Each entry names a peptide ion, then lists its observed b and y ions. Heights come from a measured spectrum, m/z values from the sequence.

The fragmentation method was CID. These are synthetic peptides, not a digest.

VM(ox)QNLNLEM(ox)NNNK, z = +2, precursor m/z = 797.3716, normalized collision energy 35
247.111 3.0% = b2,
261.156 2.0% = y2,
375.170 8.0% = b3,
489.213 16.0% = b4,
602.297 22.0% = b5,
636.277 21.0% = y5,
674.320 18.0% = y11++,
716.340 10.0% = b6,
747.837 8.0% = y12++,
765.320 100.0% = y6,
829.424 14.0% = b7,
878.404 21.0% = y7,
958.466 11.0% = b8,
992.447 43.0% = y8,
1105.502 19.0% = b9,
1219.545 15.0% = b10,
1333.588 4.0% = b11,
1347.632 25.0% = y11,
1447.630 4.0% = b12

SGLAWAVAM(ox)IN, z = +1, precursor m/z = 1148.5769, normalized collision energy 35
563.286 4.0% = y5,
586.298 4.0% = b6,
634.323 5.0% = y6,
685.367 14.0% = b7,
756.404 10.0% = b8,
820.402 8.0% = y7,
891.439 2.0% = y8,
903.439 44.0% = b9,
1016.523 100.0% = b10

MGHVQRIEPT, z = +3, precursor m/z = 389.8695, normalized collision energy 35
120.066 5.9% = y1,
217.118 23.5% = y2,
326.128 5.9% = b3,
346.161 2.9% = y3,
355.182 5.9% = b6++,
372.206 35.3% = y6++,
411.724 8.8% = b7++,
459.245 5.9% = y4,
476.245 100.0% = b8++,
490.270 5.9% = y8++,
518.780 44.1% = y9++,
524.771 29.4% = b9++,
615.346 2.9% = y5

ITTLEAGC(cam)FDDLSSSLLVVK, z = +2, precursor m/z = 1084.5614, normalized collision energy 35
345.250 25.0% = y3,
429.271 17.1% = b4,
458.334 38.2% = y4,
530.816 3.9% = y10++,
558.313 14.5% = b5,
588.330 7.9% = y11++,
629.350 15.8% = b6,
658.450 36.8% = y6,
661.864 1.3% = y12++,
686.372 9.2% = b7,
741.879 6.6% = y13++,
745.482 43.4% = y7,
805.908 3.9% = y15++,
832.514 86.9% = y8,
846.403 40.8% = b8,
945.598 10.5% = y9,
977.496 42.1% = y18++,
993.471 10.5% = b9,
1028.019 13.2% = y19++,
1060.625 52.6% = y10,
1108.498 22.4% = b10,
1175.652 64.5% = y11,
1223.525 43.4% = b11,
1322.720 52.6% = y12,
1336.609 35.5% = b12,
1423.641 10.5% = b13,
1482.751 63.1% = y13,
1510.673 2.6% = b14,
1539.772 90.8% = y14,
1597.705 5.3% = b15,
1610.809 100.0% = y15,
1710.789 36.8% = b16,
1739.852 15.8% = y16,
1823.873 22.4% = b17,
1852.936 2.6% = y17,
1922.942 36.8% = b18,
1953.984 2.6% = y18

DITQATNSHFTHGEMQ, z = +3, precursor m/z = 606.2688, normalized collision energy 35
229.118 9.1% = b2,
278.117 2.0% = y2,
330.166 4.0% = b3,
458.225 2.0% = b4,
484.725 1.0% = b9++,
493.711 1.0% = y8++,
529.262 5.1% = b5,
537.227 3.0% = y9++,
558.259 3.0% = b10++,
594.249 25.2% = y10++,
630.309 2.0% = b6,
644.772 11.1% = y11++,
677.313 2.0% = b12++,
680.291 21.2% = y12++,
702.288 3.0% = y6,
705.823 2.0% = b13++,
744.352 28.3% = b7,
770.345 11.1% = b14++,
794.844 100.0% = y14++,
835.865 39.4% = b15++,
849.356 2.0% = y7

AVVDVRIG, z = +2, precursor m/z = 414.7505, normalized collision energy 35
171.113 36.0% = b2,
189.123 3.0% = y2,
270.181 12.0% = b3,
320.692 2.0% = b6++,
329.698 28.0% = y6++,
345.224 6.0% = y3,
377.235 8.0% = b7++,
379.232 2.0% = y7++,
385.208 6.0% = b4,
444.293 10.0% = y4,
484.277 5.0% = b5,
559.320 34.0% = y5,
640.378 8.0% = b6,
658.388 100.0% = y6

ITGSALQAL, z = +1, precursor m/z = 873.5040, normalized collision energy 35
331.198 2.0% = y3,
430.230 10.0% = b5,
444.282 8.0% = y4,
515.319 8.0% = y5,
543.314 25.0% = b6,
602.351 2.0% = y6,
659.372 20.0% = y7,
671.372 73.0% = b7,
742.409 100.0% = b8,
760.420 14.0% = y8

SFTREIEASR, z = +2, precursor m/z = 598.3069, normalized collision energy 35
175.119 7.0% = y1,
235.108 6.0% = b2,
262.151 4.0% = y2,
311.153 1.0% = b5++,
333.188 62.0% = y3,
336.155 2.0% = b3,
430.733 5.0% = y7++,
432.217 3.0% = b7++,
462.231 20.0% = y4,
481.257 10.0% = y8++,
492.257 14.0% = b4,
511.251 2.0% = b9++,
554.791 8.0% = y9++,
575.315 39.0% = y5,
621.299 14.0% = b5,
704.357 35.0% = y6,
734.383 14.0% = b6,
863.426 100.0% = b7,
934.463 24.0% = b8,
1021.495 28.0% = b9

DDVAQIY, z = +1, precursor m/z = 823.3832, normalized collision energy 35
330.130 5.0% = b3,
401.167 6.0% = b4,
423.224 3.0% = y3,
494.261 3.0% = y4,
529.225 17.0% = b5,
642.309 100.0% = b6

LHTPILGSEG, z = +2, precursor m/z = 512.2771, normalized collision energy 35
205.082 7.0% = y2,
251.150 5.0% = b2,
281.671 1.0% = b5++,
292.114 5.0% = y3,
338.213 2.0% = b6++,
349.135 21.0% = y4,
352.198 7.0% = b3,
366.724 4.0% = b7++,
410.240 13.0% = b8++,
449.251 10.0% = b4,
455.735 13.0% = y9++,
462.219 46.0% = y5,
474.761 100.0% = b9++,
562.335 37.0% = b5,
575.304 3.0% = y6,
672.356 8.0% = y7,
675.419 42.0% = b6,
732.440 13.0% = b7,
773.404 2.0% = y8,
819.472 25.0% = b8